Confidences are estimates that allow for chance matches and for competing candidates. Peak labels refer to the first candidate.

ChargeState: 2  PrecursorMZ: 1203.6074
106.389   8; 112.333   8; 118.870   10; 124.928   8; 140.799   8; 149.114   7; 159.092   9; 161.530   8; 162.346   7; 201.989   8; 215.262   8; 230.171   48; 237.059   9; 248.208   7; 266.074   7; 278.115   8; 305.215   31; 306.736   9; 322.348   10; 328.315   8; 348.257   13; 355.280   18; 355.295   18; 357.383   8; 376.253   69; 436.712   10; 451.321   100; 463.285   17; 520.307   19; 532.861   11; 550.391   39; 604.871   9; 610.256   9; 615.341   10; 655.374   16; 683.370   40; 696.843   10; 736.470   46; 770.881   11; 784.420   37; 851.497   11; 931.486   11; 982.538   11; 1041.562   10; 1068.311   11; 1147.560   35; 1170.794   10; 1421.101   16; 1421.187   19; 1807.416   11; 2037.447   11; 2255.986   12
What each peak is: 159.092 [Imm-W] | 278.115 [int. YN] | 305.215 [tag ion] | 348.257 [a1] | 376.253 [b1] | 451.321 [y1] | 463.285 [b2] | 520.307 [b3] | 550.391 [y2] | 655.374 [a4] | 683.370 [b4] | 736.470 [y3] | 784.420 [b5] | 851.497 [y4] | 931.486 [b6] | 982.538 [y5] | 1147.560 [b8]
Plausible peptides: {"(+304.21)-ASGYTFTDYNMDWVK(+304.21)": 0.99}
Error: +6.0 ppm | Matched intensity: 56% | Bonds covered: 12 of 14 | Species: Mus musculus

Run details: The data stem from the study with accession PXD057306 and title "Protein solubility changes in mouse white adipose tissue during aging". The biological material was derived from Mus musculus. Sample details: run type: fraction series; material: white adipose tissue; fraction: basic pH reverse phase fraction 40. Peptides were produced with trypsin as the protease. Fragmentation: HCD; instrument: Q Exactive HF.